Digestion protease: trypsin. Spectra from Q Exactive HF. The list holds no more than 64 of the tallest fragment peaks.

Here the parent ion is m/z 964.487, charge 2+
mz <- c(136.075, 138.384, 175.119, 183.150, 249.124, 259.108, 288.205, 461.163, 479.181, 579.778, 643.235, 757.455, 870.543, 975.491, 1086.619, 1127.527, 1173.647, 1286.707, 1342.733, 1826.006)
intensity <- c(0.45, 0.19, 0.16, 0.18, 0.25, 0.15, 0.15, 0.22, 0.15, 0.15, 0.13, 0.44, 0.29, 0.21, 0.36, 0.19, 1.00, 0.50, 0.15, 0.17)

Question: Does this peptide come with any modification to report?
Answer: No modification to report.

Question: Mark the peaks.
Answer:
- y1, 175.119
- y2, 288.205
- y7, 757.455
- y8, 870.543
- y10, 1086.619
- y11, 1173.647
- b4, 479.181
- b2-H2O, 259.108
- b4-H2O, 461.163
- a2, 249.124
- imm(Y), 136.075

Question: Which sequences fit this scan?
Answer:
  EFSDYLSSEIGLEAVLR 0.99